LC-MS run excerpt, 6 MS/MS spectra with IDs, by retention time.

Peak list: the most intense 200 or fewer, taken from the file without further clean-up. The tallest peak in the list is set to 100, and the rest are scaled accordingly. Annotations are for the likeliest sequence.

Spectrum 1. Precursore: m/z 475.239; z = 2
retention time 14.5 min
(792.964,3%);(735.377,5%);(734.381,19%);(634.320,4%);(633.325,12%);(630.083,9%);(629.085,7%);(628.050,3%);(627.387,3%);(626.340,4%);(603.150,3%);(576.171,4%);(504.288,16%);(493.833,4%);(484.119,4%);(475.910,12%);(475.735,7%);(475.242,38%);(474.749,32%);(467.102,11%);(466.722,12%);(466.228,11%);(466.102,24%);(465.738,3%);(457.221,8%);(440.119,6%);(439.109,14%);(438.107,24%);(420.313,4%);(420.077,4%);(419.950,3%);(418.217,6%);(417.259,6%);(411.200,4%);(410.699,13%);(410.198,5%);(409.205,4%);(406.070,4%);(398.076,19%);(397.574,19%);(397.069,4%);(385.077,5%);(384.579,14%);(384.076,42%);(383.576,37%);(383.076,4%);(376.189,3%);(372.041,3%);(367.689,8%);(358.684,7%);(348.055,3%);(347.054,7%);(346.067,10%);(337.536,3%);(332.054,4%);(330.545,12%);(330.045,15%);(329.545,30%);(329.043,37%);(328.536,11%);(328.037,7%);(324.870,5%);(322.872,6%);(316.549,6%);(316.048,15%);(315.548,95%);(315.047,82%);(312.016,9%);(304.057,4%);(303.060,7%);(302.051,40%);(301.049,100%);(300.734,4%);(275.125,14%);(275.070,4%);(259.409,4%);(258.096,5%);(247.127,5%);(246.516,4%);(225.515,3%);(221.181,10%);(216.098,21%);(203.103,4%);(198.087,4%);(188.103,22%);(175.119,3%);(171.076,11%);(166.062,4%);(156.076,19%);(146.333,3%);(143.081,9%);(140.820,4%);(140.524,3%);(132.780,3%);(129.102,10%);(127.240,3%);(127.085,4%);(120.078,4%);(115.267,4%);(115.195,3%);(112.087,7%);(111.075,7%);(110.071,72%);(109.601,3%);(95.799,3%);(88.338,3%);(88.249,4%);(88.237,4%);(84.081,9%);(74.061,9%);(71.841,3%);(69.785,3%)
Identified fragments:
475.242 → parent²⁺
188.103 → a2
216.098 → b2
734.381 → y7
504.288 → y5
633.325 → y6
466.722 → parent-NH3²⁺
466.228 → parent-H2O²⁺
129.102 → y1-H2O
84.081 → imm. K-NH3
74.061 → imm. T
367.689 → y7²⁺
112.087 → imm. R-NH3
358.684 → y7-H2O²⁺
418.217 → y8²⁺
417.259 → y4
198.087 → b2-H2O
409.205 → y8-H2O²⁺
Peptide matches:
* NTTESGGRK | 0.90
Calculated monoisotopic mass: 948.4625 Da
Intensity explained: 16%
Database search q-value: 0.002
Protein's organism: Homo sapiens
Observed mass: 948.463 Da

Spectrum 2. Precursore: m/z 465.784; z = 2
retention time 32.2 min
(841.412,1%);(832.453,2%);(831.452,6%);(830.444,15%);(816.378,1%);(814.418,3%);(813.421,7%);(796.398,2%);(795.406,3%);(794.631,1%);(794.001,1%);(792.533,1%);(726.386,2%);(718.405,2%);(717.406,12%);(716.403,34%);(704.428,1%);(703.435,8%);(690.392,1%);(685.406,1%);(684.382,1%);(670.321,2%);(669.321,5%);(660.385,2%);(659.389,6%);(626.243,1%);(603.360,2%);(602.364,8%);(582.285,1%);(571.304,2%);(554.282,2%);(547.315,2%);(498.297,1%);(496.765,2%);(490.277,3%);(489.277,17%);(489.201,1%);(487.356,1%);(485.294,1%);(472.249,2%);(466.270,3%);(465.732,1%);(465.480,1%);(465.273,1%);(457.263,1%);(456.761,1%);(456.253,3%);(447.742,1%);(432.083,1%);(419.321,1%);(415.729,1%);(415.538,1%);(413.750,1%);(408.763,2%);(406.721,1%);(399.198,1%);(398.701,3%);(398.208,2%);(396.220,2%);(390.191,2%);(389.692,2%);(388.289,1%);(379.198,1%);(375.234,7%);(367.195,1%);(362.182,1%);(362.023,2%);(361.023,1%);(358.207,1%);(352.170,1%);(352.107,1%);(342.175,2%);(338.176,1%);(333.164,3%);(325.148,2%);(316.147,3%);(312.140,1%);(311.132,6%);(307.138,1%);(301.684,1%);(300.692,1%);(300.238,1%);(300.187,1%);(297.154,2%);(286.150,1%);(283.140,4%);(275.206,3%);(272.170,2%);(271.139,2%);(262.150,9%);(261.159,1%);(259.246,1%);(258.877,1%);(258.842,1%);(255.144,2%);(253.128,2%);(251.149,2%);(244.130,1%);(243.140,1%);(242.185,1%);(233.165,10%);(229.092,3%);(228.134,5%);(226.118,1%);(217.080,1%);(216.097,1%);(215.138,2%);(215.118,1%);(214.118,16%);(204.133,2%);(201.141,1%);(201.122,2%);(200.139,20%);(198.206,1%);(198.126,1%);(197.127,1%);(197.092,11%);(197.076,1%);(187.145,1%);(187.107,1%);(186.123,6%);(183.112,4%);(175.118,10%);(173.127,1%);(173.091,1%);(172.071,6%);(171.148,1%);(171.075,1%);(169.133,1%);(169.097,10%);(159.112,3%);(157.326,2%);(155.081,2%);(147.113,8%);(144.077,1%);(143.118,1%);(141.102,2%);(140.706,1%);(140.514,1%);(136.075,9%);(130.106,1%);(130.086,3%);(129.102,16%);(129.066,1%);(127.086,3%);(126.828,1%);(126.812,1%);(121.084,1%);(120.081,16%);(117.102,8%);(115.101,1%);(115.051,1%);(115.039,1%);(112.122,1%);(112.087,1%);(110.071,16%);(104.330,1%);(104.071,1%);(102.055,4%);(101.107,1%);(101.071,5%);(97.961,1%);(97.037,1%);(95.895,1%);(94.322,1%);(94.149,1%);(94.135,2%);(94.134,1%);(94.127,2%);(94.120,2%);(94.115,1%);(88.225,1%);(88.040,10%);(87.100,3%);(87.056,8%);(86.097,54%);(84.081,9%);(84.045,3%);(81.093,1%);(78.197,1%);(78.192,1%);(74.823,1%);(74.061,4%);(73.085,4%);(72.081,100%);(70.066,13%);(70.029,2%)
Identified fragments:
72.081 → imm. V
86.097 → imm. L/I
200.139 → a2
129.102 → y1-H2O
88.040 → imm. D
84.081 → imm. K-NH3
703.435 → y6
147.113 → y1
87.056 → a1
228.134 → b2
74.061 → imm. T
73.085 → imm. V M+1
87.100 → imm. L/I M+1
275.206 → y2
130.086 → y1-NH3
316.147 → int. TDV
408.763 → y7²⁺
201.141 → a2 M+1
130.106 → y1-H2O M+1
487.356 → y4
388.289 → y3
101.107 → imm. K
Peptide matches:
* NLTDVIKK | 0.90
Calculated monoisotopic mass: 929.5546 Da
Intensity explained: 36%
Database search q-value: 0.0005
Protein's organism: Homo sapiens
Observed mass: 929.553 Da
Likely also present: VNGGLNLSR [z=2] - y1 175.118, b2 214.118, y2 262.150, b3 271.139, y3 375.234, y4 489.277, y5 602.364, y7 716.403, y8 830.444

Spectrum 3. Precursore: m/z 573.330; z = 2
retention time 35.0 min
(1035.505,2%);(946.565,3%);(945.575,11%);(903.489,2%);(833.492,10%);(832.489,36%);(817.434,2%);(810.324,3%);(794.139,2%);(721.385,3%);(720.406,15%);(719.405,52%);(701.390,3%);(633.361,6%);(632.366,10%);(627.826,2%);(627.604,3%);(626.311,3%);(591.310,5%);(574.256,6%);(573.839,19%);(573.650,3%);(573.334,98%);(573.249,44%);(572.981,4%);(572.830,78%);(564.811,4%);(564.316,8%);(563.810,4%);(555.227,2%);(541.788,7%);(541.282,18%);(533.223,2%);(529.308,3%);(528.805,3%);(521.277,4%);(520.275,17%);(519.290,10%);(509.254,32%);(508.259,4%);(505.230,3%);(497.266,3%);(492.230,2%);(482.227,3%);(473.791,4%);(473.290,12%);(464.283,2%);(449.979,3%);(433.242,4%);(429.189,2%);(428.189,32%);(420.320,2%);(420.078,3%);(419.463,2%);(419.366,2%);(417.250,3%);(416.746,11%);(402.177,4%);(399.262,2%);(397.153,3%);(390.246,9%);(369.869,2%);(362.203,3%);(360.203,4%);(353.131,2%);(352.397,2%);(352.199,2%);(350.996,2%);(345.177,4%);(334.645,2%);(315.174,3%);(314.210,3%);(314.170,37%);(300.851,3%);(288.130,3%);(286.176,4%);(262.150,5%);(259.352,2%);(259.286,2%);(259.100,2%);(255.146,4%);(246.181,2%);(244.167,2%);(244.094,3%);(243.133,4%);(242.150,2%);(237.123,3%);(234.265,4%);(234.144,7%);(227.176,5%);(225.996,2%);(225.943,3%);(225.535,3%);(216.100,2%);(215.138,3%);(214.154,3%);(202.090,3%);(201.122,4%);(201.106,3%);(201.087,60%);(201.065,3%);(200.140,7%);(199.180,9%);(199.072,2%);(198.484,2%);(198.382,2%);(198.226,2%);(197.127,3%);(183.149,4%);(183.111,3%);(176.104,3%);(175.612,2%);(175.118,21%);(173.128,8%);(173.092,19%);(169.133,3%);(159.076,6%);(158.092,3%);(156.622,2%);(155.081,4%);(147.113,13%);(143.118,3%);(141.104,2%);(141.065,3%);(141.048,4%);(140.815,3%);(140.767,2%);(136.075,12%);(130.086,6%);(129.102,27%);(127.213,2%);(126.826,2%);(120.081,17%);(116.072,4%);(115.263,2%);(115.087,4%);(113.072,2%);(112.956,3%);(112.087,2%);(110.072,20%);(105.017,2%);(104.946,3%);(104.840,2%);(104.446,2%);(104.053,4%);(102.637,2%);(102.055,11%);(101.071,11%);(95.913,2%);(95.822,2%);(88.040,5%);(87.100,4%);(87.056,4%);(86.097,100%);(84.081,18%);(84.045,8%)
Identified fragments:
86.097 → imm. L/I
201.087 → b2
719.405 → y6
314.170 → b3
832.489 → y7
129.102 → y1-H2O
173.092 → a2
84.081 → imm. K-NH3
720.406 → y6 M+1
147.113 → y1
473.290 → y8²⁺
945.575 → y8
102.055 → imm. E
416.746 → y7²⁺
632.366 → y5
833.492 → y7 M+1
519.290 → y4
199.180 → int. IL-CO
390.246 → y3
173.128 → int. LS-CO
84.045 → imm. E-H2O
130.086 → y1-NH3
227.176 → int. IL
201.122 → int. LS
87.100 → imm. L/I M+1
360.203 → y6²⁺
473.791 → y8²⁺ M+1
243.133 → int. EI
286.176 → a3
701.390 → y6-H2O
315.174 → b3 M+1
202.090 → b2 M+1
529.308 → y9-H2O²⁺ M+1
314.210 → int. ILS
215.138 → int. EI-CO
417.250 → y7²⁺ M+1
183.111 → int. LS-H2O
528.805 → y9-H2O²⁺
112.087 → imm. R-NH3
464.283 → y8-H2O²⁺
Peptide matches:
* AEILSLESRK | 0.99
Calculated monoisotopic mass: 1144.6452 Da
Intensity explained: 43%
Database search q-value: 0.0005
Protein's organism: Homo sapiens
Observed mass: 1144.645 Da

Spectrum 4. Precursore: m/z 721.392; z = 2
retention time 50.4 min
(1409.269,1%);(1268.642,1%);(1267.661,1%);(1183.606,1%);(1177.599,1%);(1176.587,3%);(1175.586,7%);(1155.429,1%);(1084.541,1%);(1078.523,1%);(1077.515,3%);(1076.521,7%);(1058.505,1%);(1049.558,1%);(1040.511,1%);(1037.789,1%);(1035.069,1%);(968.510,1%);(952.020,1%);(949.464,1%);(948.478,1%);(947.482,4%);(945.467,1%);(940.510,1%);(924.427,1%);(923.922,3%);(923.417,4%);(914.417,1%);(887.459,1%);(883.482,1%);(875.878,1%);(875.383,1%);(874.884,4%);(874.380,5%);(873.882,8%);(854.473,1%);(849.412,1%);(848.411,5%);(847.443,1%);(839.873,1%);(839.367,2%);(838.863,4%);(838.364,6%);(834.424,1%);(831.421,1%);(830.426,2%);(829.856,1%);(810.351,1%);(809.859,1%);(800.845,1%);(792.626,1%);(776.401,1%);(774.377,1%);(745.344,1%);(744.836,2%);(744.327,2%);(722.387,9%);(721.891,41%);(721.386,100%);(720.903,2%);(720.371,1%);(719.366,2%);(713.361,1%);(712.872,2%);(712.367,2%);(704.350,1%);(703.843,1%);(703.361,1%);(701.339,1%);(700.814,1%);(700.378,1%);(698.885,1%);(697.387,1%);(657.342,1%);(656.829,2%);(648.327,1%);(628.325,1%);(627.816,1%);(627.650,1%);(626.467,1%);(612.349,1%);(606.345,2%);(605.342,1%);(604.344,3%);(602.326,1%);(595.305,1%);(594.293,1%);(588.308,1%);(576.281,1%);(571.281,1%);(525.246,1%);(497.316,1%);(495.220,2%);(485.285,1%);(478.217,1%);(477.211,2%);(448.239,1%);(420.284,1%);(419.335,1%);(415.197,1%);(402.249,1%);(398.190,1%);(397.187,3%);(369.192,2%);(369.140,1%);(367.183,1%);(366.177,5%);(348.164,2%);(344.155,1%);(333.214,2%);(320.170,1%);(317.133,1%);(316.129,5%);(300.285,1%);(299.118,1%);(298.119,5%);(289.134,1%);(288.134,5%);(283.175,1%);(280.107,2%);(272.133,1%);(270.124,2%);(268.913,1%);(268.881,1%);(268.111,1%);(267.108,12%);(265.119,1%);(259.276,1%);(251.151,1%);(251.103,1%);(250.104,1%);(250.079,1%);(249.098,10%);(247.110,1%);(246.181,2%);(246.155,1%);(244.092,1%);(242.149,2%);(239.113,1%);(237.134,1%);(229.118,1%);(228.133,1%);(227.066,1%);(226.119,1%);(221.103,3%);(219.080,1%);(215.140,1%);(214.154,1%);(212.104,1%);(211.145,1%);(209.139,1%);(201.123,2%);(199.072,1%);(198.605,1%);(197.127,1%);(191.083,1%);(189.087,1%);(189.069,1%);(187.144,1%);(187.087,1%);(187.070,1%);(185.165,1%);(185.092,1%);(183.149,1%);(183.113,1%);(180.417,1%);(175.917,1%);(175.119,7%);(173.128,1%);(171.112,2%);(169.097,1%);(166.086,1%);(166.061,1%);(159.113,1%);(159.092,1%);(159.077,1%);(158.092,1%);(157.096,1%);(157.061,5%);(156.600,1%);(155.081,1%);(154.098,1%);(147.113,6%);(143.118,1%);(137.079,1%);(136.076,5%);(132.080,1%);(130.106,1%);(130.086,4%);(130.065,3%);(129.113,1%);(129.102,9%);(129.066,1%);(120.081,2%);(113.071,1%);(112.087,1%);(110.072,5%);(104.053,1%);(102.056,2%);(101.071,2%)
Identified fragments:
721.386 → parent²⁺
721.891 → parent²⁺ M+1
722.387 → parent²⁺ M+2
175.119 → y1
712.872 → parent-NH3²⁺
102.056 → imm. E
101.071 → a2
242.149 → b3
830.426 → y7
588.308 → y5
945.467 → y8
158.092 → y1-NH3
112.087 → imm. R-NH3
1267.661 → b12
612.349 → b6
129.066 → b2
854.473 → b8
344.155 → y3-NH3
1183.606 → y10-NH3
1084.541 → y9-NH3
968.510 → b9
497.316 → b5
129.113 → imm. R
571.281 → y5-NH3
214.154 → a3
Peptide matches:
* GAIVRDLENLGER | 0.90
Calculated monoisotopic mass: 1440.7685 Da
Intensity explained: 39%
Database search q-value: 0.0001
Protein's organism: Homo sapiens
Observed mass: 1440.769 Da

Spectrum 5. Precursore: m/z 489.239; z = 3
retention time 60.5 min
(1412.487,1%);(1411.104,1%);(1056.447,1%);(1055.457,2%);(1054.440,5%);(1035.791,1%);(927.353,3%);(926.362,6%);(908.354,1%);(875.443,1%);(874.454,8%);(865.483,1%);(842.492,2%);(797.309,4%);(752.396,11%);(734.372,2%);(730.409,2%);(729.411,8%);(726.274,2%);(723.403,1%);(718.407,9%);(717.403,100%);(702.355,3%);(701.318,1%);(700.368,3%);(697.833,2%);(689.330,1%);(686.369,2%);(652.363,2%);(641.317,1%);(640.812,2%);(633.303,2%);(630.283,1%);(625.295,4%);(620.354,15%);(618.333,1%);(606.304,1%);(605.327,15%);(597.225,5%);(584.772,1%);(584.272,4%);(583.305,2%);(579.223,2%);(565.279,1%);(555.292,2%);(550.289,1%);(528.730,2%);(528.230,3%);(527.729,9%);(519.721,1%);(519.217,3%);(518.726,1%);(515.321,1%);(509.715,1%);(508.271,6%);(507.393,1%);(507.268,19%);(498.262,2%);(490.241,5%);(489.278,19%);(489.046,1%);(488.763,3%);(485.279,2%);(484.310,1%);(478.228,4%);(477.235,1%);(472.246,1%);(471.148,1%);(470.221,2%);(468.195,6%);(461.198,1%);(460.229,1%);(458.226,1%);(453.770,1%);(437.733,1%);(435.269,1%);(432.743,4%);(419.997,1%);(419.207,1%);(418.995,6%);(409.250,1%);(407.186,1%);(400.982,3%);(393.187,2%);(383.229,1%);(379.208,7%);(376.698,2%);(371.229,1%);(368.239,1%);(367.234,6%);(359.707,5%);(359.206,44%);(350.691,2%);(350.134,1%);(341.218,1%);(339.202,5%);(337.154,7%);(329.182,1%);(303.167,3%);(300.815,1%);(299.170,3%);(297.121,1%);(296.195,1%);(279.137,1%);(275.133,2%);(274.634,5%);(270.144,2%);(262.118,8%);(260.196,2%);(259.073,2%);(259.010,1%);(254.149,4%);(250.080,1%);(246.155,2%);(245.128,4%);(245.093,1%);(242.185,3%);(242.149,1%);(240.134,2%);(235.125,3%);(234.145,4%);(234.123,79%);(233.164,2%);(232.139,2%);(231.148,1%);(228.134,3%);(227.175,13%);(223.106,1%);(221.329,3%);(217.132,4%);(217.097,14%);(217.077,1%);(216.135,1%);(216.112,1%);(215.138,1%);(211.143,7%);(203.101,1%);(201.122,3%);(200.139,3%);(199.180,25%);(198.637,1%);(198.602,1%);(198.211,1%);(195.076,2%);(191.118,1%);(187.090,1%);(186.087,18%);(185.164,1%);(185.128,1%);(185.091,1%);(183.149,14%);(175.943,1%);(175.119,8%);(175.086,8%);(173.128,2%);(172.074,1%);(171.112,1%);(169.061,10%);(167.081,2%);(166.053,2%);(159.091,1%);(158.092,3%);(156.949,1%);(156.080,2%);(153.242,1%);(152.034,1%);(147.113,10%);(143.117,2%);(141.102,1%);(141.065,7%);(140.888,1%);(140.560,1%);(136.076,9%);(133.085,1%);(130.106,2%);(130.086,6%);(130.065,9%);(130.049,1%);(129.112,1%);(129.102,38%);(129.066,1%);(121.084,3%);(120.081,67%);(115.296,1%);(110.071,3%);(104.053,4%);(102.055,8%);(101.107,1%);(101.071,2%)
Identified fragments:
129.102 → y1-H2O
186.087 → b2
147.113 → y1
169.061 → b2-NH3
527.729 → y9²⁺
102.055 → imm. E
337.154 → y3
130.086 → y1-NH3
926.362 → y8
468.195 → y4
1054.440 → y9
584.272 → y10²⁺
797.309 → y7
234.145 → y2
104.053 → imm. M
158.092 → a2
519.217 → y9-NH3²⁺
299.170 → b3
528.230 → y9²⁺ M+1
726.274 → y6
528.730 → y9²⁺ M+2
640.812 → y11²⁺
579.223 → y5-H2O
697.833 → y12²⁺
652.363 → b6-NH3
689.330 → y12-NH3²⁺
518.726 → y9-H2O²⁺
216.135 → y2-H2O
584.772 → y10²⁺ M+1
908.354 → y8-H2O
723.403 → b7-NH3
101.107 → imm. K
519.721 → y9-NH3²⁺ M+1
641.317 → y11²⁺ M+1
187.090 → b2 M+1
565.279 → b10²⁺
Peptide matches:
* ANLIKEAEEMCSK | 0.90
Calculated monoisotopic mass: 1464.6953 Da
Intensity explained: 19%
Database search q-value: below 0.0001
Protein's organism: Homo sapiens
Observed mass: 1464.695 Da
Likely also present: NFPLQFGR [z=2] - y1 175.119, y2 232.139, b2 262.118, y3 379.208, y4 507.268, y5 620.354, y6 717.403

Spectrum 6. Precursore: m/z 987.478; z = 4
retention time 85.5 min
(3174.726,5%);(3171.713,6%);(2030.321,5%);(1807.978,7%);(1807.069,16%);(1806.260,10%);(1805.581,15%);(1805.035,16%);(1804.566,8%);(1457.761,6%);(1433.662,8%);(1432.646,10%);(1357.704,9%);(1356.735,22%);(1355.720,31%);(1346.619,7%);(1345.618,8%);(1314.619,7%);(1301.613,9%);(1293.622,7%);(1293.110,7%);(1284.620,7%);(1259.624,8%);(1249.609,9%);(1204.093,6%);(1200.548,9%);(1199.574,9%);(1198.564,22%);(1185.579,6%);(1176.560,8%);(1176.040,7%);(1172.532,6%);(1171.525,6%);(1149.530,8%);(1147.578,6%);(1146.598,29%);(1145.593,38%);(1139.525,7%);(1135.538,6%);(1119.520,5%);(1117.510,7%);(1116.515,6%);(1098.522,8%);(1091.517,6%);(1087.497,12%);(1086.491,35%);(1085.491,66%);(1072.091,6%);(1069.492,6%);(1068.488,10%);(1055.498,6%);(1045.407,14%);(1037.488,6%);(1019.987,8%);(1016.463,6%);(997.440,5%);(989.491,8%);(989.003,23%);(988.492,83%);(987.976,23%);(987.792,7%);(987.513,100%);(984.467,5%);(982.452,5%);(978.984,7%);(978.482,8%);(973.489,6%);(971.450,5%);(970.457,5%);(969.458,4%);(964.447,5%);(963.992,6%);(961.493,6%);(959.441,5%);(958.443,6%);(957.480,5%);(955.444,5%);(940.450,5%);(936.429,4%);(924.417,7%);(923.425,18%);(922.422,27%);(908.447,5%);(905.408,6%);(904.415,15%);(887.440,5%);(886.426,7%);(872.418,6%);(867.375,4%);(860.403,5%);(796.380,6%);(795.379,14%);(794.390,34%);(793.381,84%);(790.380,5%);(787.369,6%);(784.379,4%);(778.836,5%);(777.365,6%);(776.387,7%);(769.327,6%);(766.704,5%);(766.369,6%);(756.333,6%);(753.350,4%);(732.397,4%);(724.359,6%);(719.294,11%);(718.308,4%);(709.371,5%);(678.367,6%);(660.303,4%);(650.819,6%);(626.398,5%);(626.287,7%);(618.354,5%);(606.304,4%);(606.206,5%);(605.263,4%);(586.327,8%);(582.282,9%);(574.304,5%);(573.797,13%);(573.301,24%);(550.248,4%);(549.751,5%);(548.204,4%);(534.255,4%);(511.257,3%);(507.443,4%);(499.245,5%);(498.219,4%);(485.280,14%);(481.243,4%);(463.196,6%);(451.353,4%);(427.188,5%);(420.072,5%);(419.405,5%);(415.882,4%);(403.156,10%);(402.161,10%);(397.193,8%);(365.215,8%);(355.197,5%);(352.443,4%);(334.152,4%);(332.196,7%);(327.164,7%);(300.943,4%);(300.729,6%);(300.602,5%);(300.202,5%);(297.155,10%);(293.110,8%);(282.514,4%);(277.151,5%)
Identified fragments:
793.381 → y7
1085.491 → y9
1086.491 → y9 M+1
794.390 → y7 M+1
922.422 → y8
1198.564 → y10
923.425 → y8 M+1
904.415 → y8-H2O
1087.497 → y9 M+2
1432.646 → y12
582.282 → y5
1249.609 → b23-NH3²⁺
1301.613 → b24²⁺
1199.574 → y10 M+1
1345.618 → y11
1433.662 → y12 M+1
397.193 → y7²⁺
1098.522 → b11-H2O
1293.110 → b24-NH3²⁺
1176.040 → b22-NH3²⁺
1117.510 → b11 M+1
332.196 → b3
886.426 → b9
1346.619 → y11 M+1
1293.622 → b24-NH3²⁺ M+1
787.369 → b8
1116.515 → b11
997.440 → b10-H2O
790.380 → y13²⁺
427.188 → int. PNSQ
Peptide matches:
* FIADGGPEVETIALQNNRENQAFSFLYEPNSQGYK | 0.90
Calculated monoisotopic mass: 3945.8810 Da
Intensity explained: 29%
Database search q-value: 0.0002
Protein's organism: Homo sapiens
Observed mass: 3945.883 Da

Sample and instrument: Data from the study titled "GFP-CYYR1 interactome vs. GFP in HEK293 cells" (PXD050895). Sampled organism(s): Homo sapiens. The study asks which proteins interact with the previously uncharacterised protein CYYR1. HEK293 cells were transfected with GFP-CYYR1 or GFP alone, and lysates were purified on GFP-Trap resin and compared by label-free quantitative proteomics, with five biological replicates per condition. Recorded for this sample: strain: HEK293; material: cell lysate; extract: GFP-Trap affinity pull-down. The proteins underwent trypsin digestion. Spectra were acquired by HCD fragmentation; the instrument was Q Exactive HF-X.